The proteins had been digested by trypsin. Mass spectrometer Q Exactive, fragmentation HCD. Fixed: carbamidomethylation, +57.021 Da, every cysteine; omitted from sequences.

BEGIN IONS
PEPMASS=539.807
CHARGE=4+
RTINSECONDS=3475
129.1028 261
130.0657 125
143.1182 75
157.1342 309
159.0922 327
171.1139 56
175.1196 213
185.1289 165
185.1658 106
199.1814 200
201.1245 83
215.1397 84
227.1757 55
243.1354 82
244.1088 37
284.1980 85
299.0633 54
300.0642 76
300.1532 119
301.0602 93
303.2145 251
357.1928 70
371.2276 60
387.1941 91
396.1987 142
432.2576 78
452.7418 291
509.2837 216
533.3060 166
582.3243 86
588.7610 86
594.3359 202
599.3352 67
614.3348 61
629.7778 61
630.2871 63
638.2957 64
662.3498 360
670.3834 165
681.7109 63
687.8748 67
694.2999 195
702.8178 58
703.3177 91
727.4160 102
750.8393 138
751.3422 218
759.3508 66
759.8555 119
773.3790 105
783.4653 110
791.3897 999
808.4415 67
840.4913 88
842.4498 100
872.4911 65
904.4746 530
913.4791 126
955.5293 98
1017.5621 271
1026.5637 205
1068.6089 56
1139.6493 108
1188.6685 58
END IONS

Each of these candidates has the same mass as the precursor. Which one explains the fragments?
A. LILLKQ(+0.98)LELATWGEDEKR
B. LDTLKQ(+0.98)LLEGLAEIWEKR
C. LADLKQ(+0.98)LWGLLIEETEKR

Candidate C: LADLKQ(+0.98)LWGLLIEETEKR.

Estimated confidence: 98%
Explained peaks: 143.1182 [int(GL-CO)], 157.1342 [a2], 159.0922 [Imm-W], 171.1139 [int(GL)], 175.1196 [y1], 185.1289 [b2], 199.1814 [int(LL-CO)], 215.1397 [int(Q(+0.98)L-CO)], 227.1757 [int(LL)], 243.1354 [int(Q(+0.98)L)], 244.1088 [int(WG)], 284.1980 [int(GLL)], 300.1532 [b3], 303.2145 [y2], 357.1928 [int(LWG)], 371.2276 [int(LKQ(+0.98))], 387.1941 [y6-H2O^2+], 396.1987 [y6^2+], 432.2576 [y3], 452.7418 [y7^2+], 509.2837 [y8^2+], 533.3060 [y4], 594.3359 [y10^2+], 662.3498 [y5], 670.3834 [b6], 681.7109 [y17^3+], 773.3790 [y6-H2O], 783.4653 [b7], 791.3897 [y6], 808.4415 [y13^2+], 872.4911 [y14^2+], 904.4746 [y7], 1017.5621 [y8], 1026.5637 [b9], 1139.6493 [b10]